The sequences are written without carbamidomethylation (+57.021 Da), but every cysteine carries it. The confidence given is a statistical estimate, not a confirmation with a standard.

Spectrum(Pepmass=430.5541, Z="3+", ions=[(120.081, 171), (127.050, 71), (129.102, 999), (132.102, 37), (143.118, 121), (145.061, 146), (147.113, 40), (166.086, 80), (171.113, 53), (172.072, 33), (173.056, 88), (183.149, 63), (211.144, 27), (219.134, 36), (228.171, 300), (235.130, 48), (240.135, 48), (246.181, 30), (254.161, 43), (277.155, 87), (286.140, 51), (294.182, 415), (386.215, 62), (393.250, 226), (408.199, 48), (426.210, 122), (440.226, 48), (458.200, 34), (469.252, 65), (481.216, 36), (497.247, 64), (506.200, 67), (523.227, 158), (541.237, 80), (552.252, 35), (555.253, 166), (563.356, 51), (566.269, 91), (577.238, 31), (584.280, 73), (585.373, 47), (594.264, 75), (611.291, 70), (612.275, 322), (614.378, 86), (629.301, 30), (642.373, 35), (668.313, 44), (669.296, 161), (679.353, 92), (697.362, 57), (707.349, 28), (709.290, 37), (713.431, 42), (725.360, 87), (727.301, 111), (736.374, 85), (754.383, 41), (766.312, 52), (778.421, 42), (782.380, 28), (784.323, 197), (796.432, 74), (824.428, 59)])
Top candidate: DGPRDADGIVKF (prob. 99%)
Formula: C56H88N16O19
Theoretical neutral mass: 1288.6412 Da
Error: -0.5 ppm
Intensity explained: 45%
Bonds covered: 9 of 11
Source protein: Protein disulfide-isomerase (pdi-3, G5ED07)
Protein positions: 111-122
Measured neutral mass: 1288.640 Da
Peak identities: 120.081 [Imm-F] | 145.061 [a2] | 166.086 [y1] | 173.056 [b2] | 277.155 [y2-NH3] | 286.140 [internal-DGI] | 294.182 [y2] | 393.250 [y3] | 408.199 [b4-H2O] | 426.210 [b4] | 440.226 [internal-PRDA] | 458.200 [internal-RDAD] | 523.227 [b5-H2O] | 541.237 [b5] | 555.253 [internal-PRDAD] | 563.356 [y5] | 584.280 [a6] | 594.264 [b6-H2O] | 612.275 [b6] | 709.290 [b7-H2O] | 727.301 [b7] | 766.312 [b8-H2O] | 784.323 [b8]

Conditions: Sample from Caenorhabditis elegans. Recorded for this sample: strain: syp-4::ha(ie29); gfp::cosa-1(meIs8); genotype: HA-tagged SYP-4, GFP-tagged COSA-1; material: meiotic nuclei from germline; time: young adult (48 hours after L1); medium: peptone-enriched nematode growth medium with E. coli OP50; treatment: bait: anti-HA antibody (SYP-4::HA); extract: anti-HA immunoprecipitation, in-gel digestion. Digestion: chymotrypsin.